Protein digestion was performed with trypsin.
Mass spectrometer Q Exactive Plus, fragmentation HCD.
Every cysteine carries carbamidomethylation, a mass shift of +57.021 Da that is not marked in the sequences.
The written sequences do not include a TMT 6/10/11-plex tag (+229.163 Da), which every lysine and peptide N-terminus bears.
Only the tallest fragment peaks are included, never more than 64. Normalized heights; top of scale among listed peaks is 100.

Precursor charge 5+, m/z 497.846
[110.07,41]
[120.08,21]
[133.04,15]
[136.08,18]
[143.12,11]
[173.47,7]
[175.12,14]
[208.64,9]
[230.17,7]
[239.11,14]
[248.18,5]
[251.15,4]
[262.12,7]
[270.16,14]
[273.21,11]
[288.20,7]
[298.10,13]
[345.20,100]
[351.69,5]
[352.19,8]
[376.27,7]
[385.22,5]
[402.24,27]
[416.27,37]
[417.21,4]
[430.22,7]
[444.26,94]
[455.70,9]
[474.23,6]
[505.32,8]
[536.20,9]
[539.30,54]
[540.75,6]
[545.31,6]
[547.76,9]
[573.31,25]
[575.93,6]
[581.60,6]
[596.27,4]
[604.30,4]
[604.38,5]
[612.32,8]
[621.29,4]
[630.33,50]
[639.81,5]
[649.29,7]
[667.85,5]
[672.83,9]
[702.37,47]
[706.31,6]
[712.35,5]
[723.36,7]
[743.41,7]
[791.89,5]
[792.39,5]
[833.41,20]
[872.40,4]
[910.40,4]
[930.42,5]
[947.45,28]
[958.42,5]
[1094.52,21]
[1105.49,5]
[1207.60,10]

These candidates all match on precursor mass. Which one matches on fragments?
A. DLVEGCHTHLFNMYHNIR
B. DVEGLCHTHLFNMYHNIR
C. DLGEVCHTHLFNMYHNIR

B
b and y ions matched: 22 for A, 25 for B and 22 for C.

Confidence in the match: 0.99
Annotated peaks: 345.20 (b_1) | 444.26 (b_2) | 539.30 (y_4) | 630.33 (b_4) | 702.37 (y_5) | 110.07 (Imm-H) | 416.27 (a_2) | 947.45 (y_7) | 402.24 (y_3) | 573.31 (b_3) | 1094.52 (y_8) | 120.08 (Imm-F) | 833.41 (y_6) | 136.08 (Imm-Y) | 133.04 (Imm-C(cam)) | 270.16 (y_4++) | 239.11 (int HT) | 175.12 (y_1) | 298.10 (int CH) | 1207.60 (y_9) | 536.20 (int CHTH) | 672.83 (y_10++) | 547.76 (y_8++) | 612.32 (b_4-H2O) | 230.17 (whole tag) | 288.20 (y_2) | 262.12 (int FN) | 743.41 (b_5) | 723.36 (y_11++) | 581.60 (y_13+++) | 545.31 (a_3) | 474.23 (y_7++) | 930.42 (y_7-NH3) | 639.81 (b_9++) | 351.69 (y_5++) | 792.39 (y_12++ iso1) | 385.22 (y_3-NH3) | 791.89 (y_12++) | 604.30 (y_9++) | 417.21 (y_6++) | 251.15 (int HL)